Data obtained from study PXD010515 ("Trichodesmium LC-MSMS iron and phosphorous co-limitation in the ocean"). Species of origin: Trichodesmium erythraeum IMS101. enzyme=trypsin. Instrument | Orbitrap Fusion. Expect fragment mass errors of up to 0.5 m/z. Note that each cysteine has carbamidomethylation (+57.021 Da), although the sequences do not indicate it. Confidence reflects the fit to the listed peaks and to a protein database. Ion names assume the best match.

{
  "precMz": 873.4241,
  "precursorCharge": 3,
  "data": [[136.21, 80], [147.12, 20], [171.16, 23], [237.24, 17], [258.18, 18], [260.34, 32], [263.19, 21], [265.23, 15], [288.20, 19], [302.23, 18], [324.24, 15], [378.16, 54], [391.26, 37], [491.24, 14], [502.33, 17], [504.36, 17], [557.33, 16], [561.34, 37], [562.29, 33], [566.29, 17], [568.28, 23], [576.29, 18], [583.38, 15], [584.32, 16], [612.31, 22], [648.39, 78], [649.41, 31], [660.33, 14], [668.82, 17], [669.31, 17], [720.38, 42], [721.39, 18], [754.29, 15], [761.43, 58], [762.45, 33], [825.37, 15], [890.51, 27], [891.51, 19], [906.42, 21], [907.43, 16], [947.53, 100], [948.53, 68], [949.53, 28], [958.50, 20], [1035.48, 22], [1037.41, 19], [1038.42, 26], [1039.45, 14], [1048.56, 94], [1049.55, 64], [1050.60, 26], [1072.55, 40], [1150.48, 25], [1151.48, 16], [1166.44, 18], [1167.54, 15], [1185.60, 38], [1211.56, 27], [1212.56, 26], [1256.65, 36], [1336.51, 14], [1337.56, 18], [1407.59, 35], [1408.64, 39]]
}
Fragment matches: 147.12 is y1 +K | 260.34 is y2 +L | 391.26 is y3 +M | 504.36 is y4 +L | 561.34 is y5 +G | 648.39 is y6 +S | 761.43 is y7 +I | 890.51 is y8 +E | 947.53 is y9 +G | 1048.56 is y10 +T | 1211.56 is y11 +Y | 171.16 is b2 +LG | 583.38 is b6 | 720.38 is b7 +H | 906.42 is b8 +W | 1035.48 is b9 +E | 1150.48 is b10 +D | 1336.51 is b12 +EG | 668.82 is b12++ | 1407.59 is b13 +A | 566.29 is b6-NH3 | 136.21 is imm(Y) | 649.41 is y6 13C | 721.39 is b7 13C | 762.45 is y7 13C | 891.51 is y8 13C | 948.53 is y9 13C | 1049.55 is y10 13C | 1151.48 is b10 13C
Peptide: LGAQNVHWEDEGAYTGEISGLMLK
Assignment confidence: firm, 99%
PTMs: none
Elemental formula: C115H176N30O38S
Calculated mass: 2617.2483 Da
Mass error: +0.8 ppm
Share of listed intensity explained: 58%
Backbone bonds with an ion: 18 of 23
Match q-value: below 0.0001
Protein: Triosephosphate isomerase (tpiA, Q115Y7)
Location: 62-85
Protein's organism: Trichodesmium erythraeum
Precursor neutral mass: 2617.250 Da
Residues whose order the peaks leave open: L1-G2, A3-V6, E11-G12